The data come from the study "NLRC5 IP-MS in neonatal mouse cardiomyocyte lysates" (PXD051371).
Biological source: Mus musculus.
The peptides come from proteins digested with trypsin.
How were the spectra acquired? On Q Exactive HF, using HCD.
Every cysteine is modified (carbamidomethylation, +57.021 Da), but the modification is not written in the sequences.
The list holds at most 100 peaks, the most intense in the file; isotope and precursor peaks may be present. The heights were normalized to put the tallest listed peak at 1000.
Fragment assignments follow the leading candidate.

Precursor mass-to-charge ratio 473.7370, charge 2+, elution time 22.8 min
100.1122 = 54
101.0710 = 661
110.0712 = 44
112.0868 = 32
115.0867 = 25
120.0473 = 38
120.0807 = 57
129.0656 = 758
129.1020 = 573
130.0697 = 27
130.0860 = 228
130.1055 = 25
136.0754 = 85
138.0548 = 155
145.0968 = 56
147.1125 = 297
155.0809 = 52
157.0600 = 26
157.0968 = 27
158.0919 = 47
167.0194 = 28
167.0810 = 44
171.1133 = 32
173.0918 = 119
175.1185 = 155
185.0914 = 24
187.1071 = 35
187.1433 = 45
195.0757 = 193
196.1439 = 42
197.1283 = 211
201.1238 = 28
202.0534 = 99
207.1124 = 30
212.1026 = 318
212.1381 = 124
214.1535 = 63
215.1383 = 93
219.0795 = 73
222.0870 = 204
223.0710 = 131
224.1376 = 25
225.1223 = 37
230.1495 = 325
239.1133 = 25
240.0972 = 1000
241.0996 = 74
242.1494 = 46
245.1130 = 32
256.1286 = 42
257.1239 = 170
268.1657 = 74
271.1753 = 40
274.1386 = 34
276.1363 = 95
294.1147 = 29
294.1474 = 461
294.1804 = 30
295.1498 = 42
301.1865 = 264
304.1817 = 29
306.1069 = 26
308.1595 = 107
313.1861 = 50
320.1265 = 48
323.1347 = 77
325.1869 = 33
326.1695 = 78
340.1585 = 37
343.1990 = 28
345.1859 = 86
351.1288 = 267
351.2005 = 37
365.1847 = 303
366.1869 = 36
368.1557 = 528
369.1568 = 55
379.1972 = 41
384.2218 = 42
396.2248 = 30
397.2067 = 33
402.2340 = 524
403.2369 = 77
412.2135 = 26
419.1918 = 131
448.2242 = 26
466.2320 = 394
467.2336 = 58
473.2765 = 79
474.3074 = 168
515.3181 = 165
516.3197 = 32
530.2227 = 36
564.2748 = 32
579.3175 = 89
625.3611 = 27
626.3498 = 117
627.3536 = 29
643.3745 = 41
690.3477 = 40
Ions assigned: [(147.1125, "y1+ +K"), (294.1474, "y2+ +M(ox)"), (365.1847, "y3+ +A"), (466.2320, "y4+ +T"), (579.3175, "y5+ +L"), (240.0972, "b2+ +(pyro)-QQ"), (368.1557, "b3+ +Q"), (129.1020, "y1-H2O+"), (130.0860, "y1-NH3+"), (230.1495, "y2-CH4SO+"), (276.1363, "y2-H2O+"), (301.1865, "y3-CH4SO+"), (402.2340, "y4-CH4SO+"), (448.2242, "y4-H2O+"), (515.3181, "y5-CH4SO+"), (643.3745, "y6-CH4SO+"), (690.3477, "y6-NH3+"), (345.1859, "y6-H2O++"), (222.0870, "b2-H2O+"), (223.0710, "b2-NH3+"), (351.1288, "b3-NH3+"), (564.2748, "b5-H2O+"), (212.1026, "a2+"), (340.1585, "a3+"), (320.1265, "internal-TAM(ox)"), (325.1869, "internal-QLT-H2O"), (343.1990, "internal-QLT"), (101.0710, "imm(Q)"), (130.1055, "y1-H2O+ 13C"), (241.0996, "b2+ 13C"), (295.1498, "y2+ 13C"), (366.1869, "y3+ 13C"), (369.1568, "b3+ 13C"), (403.2369, "y4-CH4SO+ 13C"), (467.2336, "y4+ 13C"), (516.3197, "y5-CH4SO+ 13C")]
Peptide candidates:
* (pyro)-QQQLTAM(ox)K: secure, 99%
Mods: cyclisation to pyroglutamate on the N-terminus and oxidation on M7
Mass error: +0.5 ppm
Bonds covered: 6 of 7
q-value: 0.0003
Precursor neutral mass: 945.459 Da
Residues the ladder does not order: Q1-Q2